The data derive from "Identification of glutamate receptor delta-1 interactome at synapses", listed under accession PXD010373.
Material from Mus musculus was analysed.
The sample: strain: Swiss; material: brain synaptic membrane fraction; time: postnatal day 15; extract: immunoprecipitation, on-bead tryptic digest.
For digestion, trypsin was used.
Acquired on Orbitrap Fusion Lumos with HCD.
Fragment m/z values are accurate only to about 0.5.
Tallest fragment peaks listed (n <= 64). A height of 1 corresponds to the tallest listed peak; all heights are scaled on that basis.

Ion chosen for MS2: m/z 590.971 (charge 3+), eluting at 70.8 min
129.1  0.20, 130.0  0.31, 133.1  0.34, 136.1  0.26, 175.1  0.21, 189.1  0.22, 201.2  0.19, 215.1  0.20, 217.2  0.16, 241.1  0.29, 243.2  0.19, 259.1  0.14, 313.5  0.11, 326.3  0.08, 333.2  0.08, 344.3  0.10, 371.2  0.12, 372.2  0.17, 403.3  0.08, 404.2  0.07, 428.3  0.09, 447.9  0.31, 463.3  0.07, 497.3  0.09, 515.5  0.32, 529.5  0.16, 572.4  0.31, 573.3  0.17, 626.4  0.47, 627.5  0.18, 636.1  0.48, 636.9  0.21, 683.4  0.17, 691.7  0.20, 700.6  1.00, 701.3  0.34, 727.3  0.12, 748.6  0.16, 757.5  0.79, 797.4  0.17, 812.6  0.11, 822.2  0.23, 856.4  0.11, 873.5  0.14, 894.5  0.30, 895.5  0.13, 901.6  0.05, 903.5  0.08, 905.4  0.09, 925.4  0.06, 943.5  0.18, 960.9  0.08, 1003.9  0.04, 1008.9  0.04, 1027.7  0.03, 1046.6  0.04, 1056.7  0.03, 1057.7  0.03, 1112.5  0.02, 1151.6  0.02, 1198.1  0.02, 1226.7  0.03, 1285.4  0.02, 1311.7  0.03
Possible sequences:
1. QELEQDAKEQLGNLR | 98%
Molecular formula: C73H123N23O28 | Cleavages seen: 7 of 14 | Species: Mus musculus | Neutral mass: 1769.891 Da | Stretches of unproven order: Q5-D6, A7-Q10, L11-L14
Fragment assignments:
175.1 → y1
241.1 → b2-NH3
371.2 → b3
372.2 → b6^2
572.4 → y5
636.1 → y11^2
683.4 → y6-NH3
701.3 → y12^2
748.6 → y13-H2O^2
757.5 → y13^2
822.2 → y14^2
925.4 → b8-NH3